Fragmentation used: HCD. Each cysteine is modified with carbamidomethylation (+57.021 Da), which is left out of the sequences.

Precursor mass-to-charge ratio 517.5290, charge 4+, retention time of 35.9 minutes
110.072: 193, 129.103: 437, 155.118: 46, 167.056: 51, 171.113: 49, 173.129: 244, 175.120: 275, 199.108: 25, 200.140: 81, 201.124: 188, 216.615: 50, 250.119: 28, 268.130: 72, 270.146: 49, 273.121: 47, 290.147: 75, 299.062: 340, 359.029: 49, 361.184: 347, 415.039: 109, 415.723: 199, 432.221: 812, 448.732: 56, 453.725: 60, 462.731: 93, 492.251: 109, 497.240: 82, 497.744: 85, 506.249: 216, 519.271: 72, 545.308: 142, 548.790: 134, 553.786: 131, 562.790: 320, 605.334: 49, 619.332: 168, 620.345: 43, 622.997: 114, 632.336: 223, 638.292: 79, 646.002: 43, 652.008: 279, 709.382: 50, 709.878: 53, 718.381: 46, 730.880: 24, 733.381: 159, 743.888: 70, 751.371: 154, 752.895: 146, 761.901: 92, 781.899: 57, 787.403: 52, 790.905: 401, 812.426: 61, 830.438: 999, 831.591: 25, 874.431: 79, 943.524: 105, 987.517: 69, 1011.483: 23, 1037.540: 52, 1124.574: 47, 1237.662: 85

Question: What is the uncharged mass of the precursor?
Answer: It comes to 2066.087 Da, via (m/z − 1.00728) × 4.

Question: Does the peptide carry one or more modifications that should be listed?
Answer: None.

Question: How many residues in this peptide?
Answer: 20 residues long.

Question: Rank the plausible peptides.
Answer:
1) LSSAKPSQTSHLPTSLAADR (prob. 99%)

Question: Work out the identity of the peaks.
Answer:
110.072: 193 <immonium H>, 129.103: 437 <?>, 155.118: 46 <?>, 167.056: 51 <?>, 171.113: 49 <internal PT-CO>, 173.129: 244 <a2>, 175.120: 275 <y1>, 199.108: 25 <internal PT>, 200.140: 81 <internal AK>, 201.124: 188 <b2>, 216.615: 50 <y4 2+>, 250.119: 28 <?>, 268.130: 72 <?>, 270.146: 49 <b3-H2O>, 273.121: 47 <y2-NH3>, 290.147: 75 <y2>, 299.062: 340 <?>, 359.029: 49 <?>, 361.184: 347 <y3>, 415.039: 109 <?>, 415.723: 199 <y8 2+>, 432.221: 812 <y4>, 448.732: 56 <?>, 453.725: 60 <?>, 462.731: 93 <?>, 492.251: 109 <?>, 497.240: 82 <?>, 497.744: 85 <?>, 506.249: 216 <?>, 519.271: 72 <?>, 545.308: 142 <y5>, 548.790: 134 <?>, 553.786: 131 <b11-H2O 2+>, 562.790: 320 <b11 2+>, 605.334: 49 <?>, 619.332: 168 <b12 2+>, 620.345: 43 <?>, 622.997: 114 <y18 3+>, 632.336: 223 <y6>, 638.292: 79 <internal PSQTSH>, 646.002: 43 <?>, 652.008: 279 <y19 3+>, 709.382: 50 <b14-H2O 2+>, 709.878: 53 <b14-H2O 2+ isotope>, 718.381: 46 <b14 2+>, 730.880: 24 <?>, 733.381: 159 <y7>, 743.888: 70 <?>, 751.371: 154 <?>, 752.895: 146 <b15-H2O 2+>, 761.901: 92 <b15 2+>, 781.899: 57 <y15-H2O 2+>, 787.403: 52 <?>, 790.905: 401 <y15 2+>, 812.426: 61 <y8-H2O>, 830.438: 999 <y8>, 831.591: 25 <?>, 874.431: 79 <?>, 943.524: 105 <y9>, 987.517: 69 <b10>, 1011.483: 23 <?>, 1037.540: 52 <?>, 1124.574: 47 <b11>, 1237.662: 85 <b12>

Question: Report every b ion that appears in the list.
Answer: b2, b10, b11, b12, b14 and b15.

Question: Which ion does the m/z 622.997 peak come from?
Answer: The ion y18 3+ accounts for m/z 622.997: the last 18 residues (SAKPSQTSHLPTSLAADR), charge 3+.

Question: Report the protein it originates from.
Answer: Uncharacterized protein C19orf44 (C19orf44, Q9H6X5), residues 268 to 287.